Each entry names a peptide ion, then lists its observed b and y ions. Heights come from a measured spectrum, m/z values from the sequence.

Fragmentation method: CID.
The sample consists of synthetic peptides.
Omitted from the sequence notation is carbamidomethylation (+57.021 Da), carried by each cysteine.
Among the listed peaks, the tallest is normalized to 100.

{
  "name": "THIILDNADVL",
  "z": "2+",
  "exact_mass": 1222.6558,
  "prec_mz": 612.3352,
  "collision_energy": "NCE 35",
  "mz": [231.170,239.114,346.197,347.200,352.198,404.222,417.234,439.740,465.282,497.254,531.277,546.788,561.811,578.366,646.304,693.393,759.388,807.436,872.472,878.473,985.556,993.500,1092.568],
  "y": [3,1,1,1,1,1,1,1,3,17,2,100,1,5,3,2,2,2,1,4,1,26,7],
  "annotation": ["y2","b2","y3","b6++","b3","b7++","y4","b8++","b4","b9++","y5","b10++","y10++","b5","y6","b6","y7","b7","y8","b8","y9","b9","b10"]
}

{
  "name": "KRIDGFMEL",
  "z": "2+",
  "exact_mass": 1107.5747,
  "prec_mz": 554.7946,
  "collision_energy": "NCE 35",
  "mz": [257.161,261.145,285.203,359.206,392.185,398.287,424.726,489.247,490.747,513.314,539.253,570.336,596.275,711.302,717.404,824.386,848.445,977.487,980.487],
  "y": [1,15,2,1,6,2,8,100,1,25,1,2,3,1,16,1,31,6,2],
  "annotation": ["b4++","y2","b2","b6++","y3","b3","b7++","b8++","y8++","b4","y4","b5","y5","y6","b6","y7","b7","b8","y8"]
}

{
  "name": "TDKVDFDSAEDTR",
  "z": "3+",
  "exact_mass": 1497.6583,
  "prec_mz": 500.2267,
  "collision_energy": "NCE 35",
  "mz": [173.092,175.119,196.100,217.082,260.622,276.167,280.140,296.140,339.656,345.177,353.674,391.194,397.170,411.187,444.245,454.703,470.704,490.222,520.236,528.217,554.743,559.272,577.752,591.273,612.257,641.799,662.781,678.305,699.313,706.341,793.332,821.368,908.400,940.401,979.437,1055.428,1108.479,1154.496],
  "y": [1,4,1,5,5,38,1,10,23,4,3,43,5,23,4,24,4,32,100,2,17,8,1,24,13,5,2,16,2,8,2,16,7,1,3,1,1,1],
  "annotation": ["b3++","y1","y3++","b2","y4++","y2","b5++","y5++","y6++","b3","b6++","y3","y7++","b7++","b4","b8++","y8++","b9++","y4","y9++","b10++","b5","y10++","y5","b11++","y11++","b12++","y6","y12++","b6","y7","b7","b8","y8","b9","y9","b10","y10"]
}

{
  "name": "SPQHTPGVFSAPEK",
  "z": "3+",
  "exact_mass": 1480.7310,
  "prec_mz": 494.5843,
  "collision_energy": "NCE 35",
  "mz": [147.113,185.092,187.108,266.142,313.151,324.659,339.676,353.169,373.208,402.704,444.245,450.210,466.248,476.238,516.772,519.754,531.277,551.257,555.272,585.301,603.799,648.310,649.330,668.320,678.346,697.857,705.331,777.414,804.400,834.436,931.488,951.468,1032.536,1109.537],
  "y": [1,2,1,2,1,3,81,6,23,81,27,5,36,57,5,9,85,13,8,4,1,1,7,4,100,5,13,4,41,8,2,1,1,1],
  "annotation": ["y1","b2","y3++","y5++","b3","b6++","y6++","b7++","y3","b8++","y4","b4","y9++","b9++","y10++","b10++","y5","b5","b11++","y11++","b12++","b6","y12++","b13++","y6","y13++","b7","y7","b8","y8","y9","b9","y10","b11"]
}

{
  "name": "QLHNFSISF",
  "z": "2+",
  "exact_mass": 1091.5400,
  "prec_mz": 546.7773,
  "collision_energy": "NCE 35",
  "mz": [166.086,242.150,253.118,366.202,379.209,420.722,426.206,453.234,464.238,493.252,600.303,640.320,714.346,727.352,840.436,851.405,927.468],
  "y": [19,1,84,5,2,6,1,5,82,1,2,9,3,9,100,1,27],
  "annotation": ["y1","b2","y2","y3","b3","b7++","y7++","y4","b8++","b4","y5","b5","y6","b6","b7","y7","b8"]
}